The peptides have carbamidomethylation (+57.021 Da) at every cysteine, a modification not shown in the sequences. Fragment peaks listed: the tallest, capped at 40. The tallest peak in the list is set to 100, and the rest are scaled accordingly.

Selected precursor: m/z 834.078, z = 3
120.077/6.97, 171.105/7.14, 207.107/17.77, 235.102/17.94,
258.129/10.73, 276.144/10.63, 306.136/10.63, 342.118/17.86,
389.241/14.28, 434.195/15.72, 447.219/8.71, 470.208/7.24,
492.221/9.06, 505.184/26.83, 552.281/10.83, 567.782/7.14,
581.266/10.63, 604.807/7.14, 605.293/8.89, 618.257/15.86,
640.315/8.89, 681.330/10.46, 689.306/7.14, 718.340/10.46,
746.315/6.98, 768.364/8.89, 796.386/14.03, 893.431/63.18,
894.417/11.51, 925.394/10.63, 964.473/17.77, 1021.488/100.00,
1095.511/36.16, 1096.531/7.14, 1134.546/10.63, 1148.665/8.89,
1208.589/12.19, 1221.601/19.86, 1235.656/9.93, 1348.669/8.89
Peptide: SFAQFSQEIGLASLGAPDEYIEK
Reliability: 99%
Not ruled out: nothing close
Modifications: none
Formula: C113H170N26O38
Calculated monoisotopic mass: 2499.2169 Da
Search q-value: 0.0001
Observed mass: 2499.212 Da
Peaks accounted for: 276.144 (y2), 389.241 (y3), 552.281 (y4), 681.330 (y5), 893.431 (y7), 447.219 (y7^2), 964.473 (y8), 1021.488 (y9), 1134.546 (y10), 567.782 (y10^2), 1221.601 (y11), 235.102 (b2), 306.136 (b3), 434.195 (b4), 581.266 (b5), 796.386 (b7), 925.394 (b8), 1095.511 (b10), 1208.589 (b11), 1348.669 (b13-H2O), 207.107 (a2), 768.364 (a7), 505.184 (int. PDEY), 120.077 (immonium F), 1096.531 (b10 iso1)

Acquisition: Enzymatic digestion was performed using trypsin.